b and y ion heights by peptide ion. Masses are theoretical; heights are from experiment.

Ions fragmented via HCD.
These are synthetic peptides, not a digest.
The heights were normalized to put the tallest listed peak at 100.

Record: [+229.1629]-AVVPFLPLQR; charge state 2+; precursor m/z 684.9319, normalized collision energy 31
175.12	18	y1
301.21	28	b1
303.18	2	y2
400.28	49	b2
499.34	80	b3
513.31	12	y4
596.40	1	b4
626.40	3	y5
743.47	23	b5
773.47	3	y6
856.55	42	b6
870.52	100	y7
969.59	31	y8
1066.69	5	b8
1068.66	27	y9
1194.74	7	b9

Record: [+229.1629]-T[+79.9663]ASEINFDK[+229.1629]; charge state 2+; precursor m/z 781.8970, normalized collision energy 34
376.28	100	y1
411.18	24	b1
482.22	4	b2
491.30	16	y2
638.37	14	y3
698.30	6	b4
752.41	31	y4
811.38	4	b5
865.50	16	y5
925.42	4	b6
994.54	8	y6
1081.57	12	y7
1152.61	18	y8
1187.52	4	b8

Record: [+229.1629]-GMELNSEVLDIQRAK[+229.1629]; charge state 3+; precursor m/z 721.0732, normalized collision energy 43
287.19	46	b1
302.21	5	y3++
366.24	4	y4++
376.28	61	y1
418.23	40	b2
422.78	72	y5++
447.31	59	y2
480.30	3	y6++
547.27	100	b3
603.41	4	y3
660.36	39	b4
731.47	5	y4
751.43	5	y11++
774.40	35	b5
807.97	2	y12++
861.43	19	b6
959.58	8	y6
990.48	32	b7
1072.67	7	y7
1089.54	8	b8
1202.63	3	b9
1317.66	8	b10
1387.81	3	y10
1501.85	3	y11

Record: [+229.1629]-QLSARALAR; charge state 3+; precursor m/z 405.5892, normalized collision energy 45
175.12	100	y1
246.16	14	y2
358.23	82	b1
359.24	20	y3
372.73	2	y7++
393.25	18	b5++
428.76	4	b6++
429.27	2	y8++
430.28	27	y4
471.31	31	b2
558.34	16	b3
629.38	6	b4
856.52	2	b6
857.53	3	y8

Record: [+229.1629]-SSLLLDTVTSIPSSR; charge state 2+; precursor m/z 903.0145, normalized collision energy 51
175.12	47	y1
262.15	11	y2
317.20	59	b1
349.18	4	y3
404.23	100	b2
446.24	32	y4
517.32	90	b3
559.32	6	y5
630.40	67	b4
646.35	4	y6
743.49	14	b5
747.40	3	y7
846.47	1	y8
858.51	36	b6
947.52	5	y9
959.56	5	b7

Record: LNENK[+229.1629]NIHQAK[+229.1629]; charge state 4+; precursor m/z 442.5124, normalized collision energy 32
228.13	11	b2
356.72	34	y4++
376.28	22	y1
413.26	5	y5++
432.94	6	y7+++
447.31	34	y2
470.28	9	y6++
470.96	24	y8+++
513.97	49	y9+++
551.99	100	y10+++
575.37	37	y3
712.43	22	y4
942.52	7	b6

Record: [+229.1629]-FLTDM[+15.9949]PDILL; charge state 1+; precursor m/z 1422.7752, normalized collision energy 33
377.24	22	b1
490.32	20	b2
570.35	2	y5
591.37	13	b3
706.40	100	b4
853.43	14	b5
1065.51	12	b7
1178.60	6	b8
1291.68	4	b9

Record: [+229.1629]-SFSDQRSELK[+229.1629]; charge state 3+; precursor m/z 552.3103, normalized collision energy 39
317.20	5	b1
376.28	11	y1
431.27	2	y5++
464.27	4	b2
475.75	3	b6++
489.36	9	y2
495.30	100	y6++
551.30	4	b3
583.79	2	b8++
618.40	2	y3
666.33	30	b4
669.86	1	y9++
705.43	5	y4

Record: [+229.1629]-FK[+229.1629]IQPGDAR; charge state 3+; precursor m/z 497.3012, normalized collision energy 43
175.12	57	y1
181.10	2	y3++
246.16	100	y2
361.18	2	y3
367.75	18	b2++
377.24	13	b1
418.20	2	y4
424.29	8	b3++
488.32	8	b4++
515.26	13	y5
622.87	3	b7++
643.32	2	y6
734.50	2	b2
756.40	3	y7

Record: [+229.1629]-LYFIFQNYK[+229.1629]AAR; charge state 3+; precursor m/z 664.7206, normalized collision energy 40
175.12	56	y1
246.16	7	y2
317.19	11	y3
337.73	3	y4++
343.25	59	b1
419.26	6	y5++
476.28	5	y6++
506.32	70	b2
540.31	5	y7++
613.85	14	y8++
653.39	100	b3
670.39	11	y9++
674.45	7	y4
743.92	15	y10++
766.47	64	b4
825.45	26	y11++
837.51	9	y5
838.48	13	b9++
874.00	4	b10++
909.52	12	b11++
913.54	18	b5
951.56	17	y6
1041.60	8	b6
1079.62	17	y7
1155.64	6	b7
1226.68	36	y8
1318.70	4	b8
1339.77	15	y9
1486.84	9	y10
1649.90	3	y11

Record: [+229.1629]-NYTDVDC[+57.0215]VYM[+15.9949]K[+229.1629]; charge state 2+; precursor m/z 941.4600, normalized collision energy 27
344.21	42	b1
376.28	44	y1
507.28	31	b2
523.31	11	y2
608.32	13	b3
686.37	22	y3
723.35	97	b4
822.42	23	b5
937.45	100	b6
945.47	47	y5
1060.50	17	y6
1097.48	10	b7
1159.57	29	y7
1196.55	18	b8
1359.61	11	b9
1375.64	9	y9

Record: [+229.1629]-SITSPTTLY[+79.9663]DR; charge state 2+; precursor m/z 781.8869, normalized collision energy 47
175.12	100	y1
290.15	11	y2
317.20	87	b1
430.29	33	b2
531.33	28	b3
533.18	8	y3
618.37	36	b4
646.26	6	y4
747.31	5	y5
816.47	5	b6
848.35	2	y6
917.51	3	b7
945.41	6	y7
1032.44	2	y8
1133.49	2	y9

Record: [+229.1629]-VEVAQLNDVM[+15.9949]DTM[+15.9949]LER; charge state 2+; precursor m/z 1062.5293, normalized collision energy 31
175.12	52	y1
304.16	7	y2
329.24	67	b1
417.25	7	y3
458.28	100	b2
557.35	76	b3
564.28	5	y4
628.39	63	b4
665.33	53	y5
756.45	64	b5
780.36	7	y6
869.53	40	b6
927.39	4	y7
983.57	15	b7
1026.46	13	y8
1098.60	63	b8
1141.49	3	y9
1197.67	24	b9
1344.70	5	b10
1368.61	9	y11
1459.73	11	b11
1567.71	4	y13

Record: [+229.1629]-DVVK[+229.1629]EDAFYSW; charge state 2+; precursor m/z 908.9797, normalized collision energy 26
205.10	4	y1
292.13	7	y2
345.20	7	b1
444.27	5	b2
455.19	2	y3
515.32	8	b5++
543.33	6	b3
572.83	91	b6++
602.26	1	y4
608.35	22	b7++
673.30	1	y5
681.89	69	b8++
763.42	100	b9++
806.93	76	b10++
1029.63	2	b5
1144.66	5	b6
1215.70	3	b7
1274.63	4	y8
1362.77	6	b8
1373.69	3	y9
1472.76	4	y10
1525.83	3	b9